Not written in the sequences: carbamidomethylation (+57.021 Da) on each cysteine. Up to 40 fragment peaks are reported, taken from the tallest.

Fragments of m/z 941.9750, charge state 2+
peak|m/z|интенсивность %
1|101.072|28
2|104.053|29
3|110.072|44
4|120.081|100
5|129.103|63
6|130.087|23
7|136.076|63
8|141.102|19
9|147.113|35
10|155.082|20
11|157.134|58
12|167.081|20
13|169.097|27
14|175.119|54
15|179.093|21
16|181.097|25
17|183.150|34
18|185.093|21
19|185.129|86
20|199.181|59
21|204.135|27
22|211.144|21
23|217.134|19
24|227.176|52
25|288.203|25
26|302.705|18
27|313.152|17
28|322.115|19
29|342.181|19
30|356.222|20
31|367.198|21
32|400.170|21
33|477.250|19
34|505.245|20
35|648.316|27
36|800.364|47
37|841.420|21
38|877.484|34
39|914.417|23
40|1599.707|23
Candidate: LLEYNAGNMPFASASIGK (prob. 90%)
Chemical formula: C84H131N21O26S
Calculated mass: 1881.9295 Da
Protein: glycine--tRNA ligase (NCU00405, Q7RYQ5)
Protein positions: 302-319
Order taken from the database: Y4-M9, P10-I16
Annotated peaks: {"imm. M": 104.053, "imm. F": 120.081, "y1-H2O+": 129.103, "y1-NH3+": 130.087, "imm. Y": 136.076, "y1+": 147.113, "a2+": 199.181, "y2+": 204.135, "b2+": 227.176, "b3+": 356.222, "y9+": 877.484}

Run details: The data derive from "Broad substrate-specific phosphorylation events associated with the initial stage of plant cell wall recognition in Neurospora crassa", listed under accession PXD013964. Species: Neurospora crassa. Sample details: strain: FGSC 2489; genotype: wild type; medium: Vogel's salts, pre-grown on 2% sucrose; treatment: glucomannodextrins; dose: 2 mM; time: 2 minute; extract: IMAC phosphopeptide enrichment. The protein sample was treated with trypsin for digestion. The data come from Q Exactive.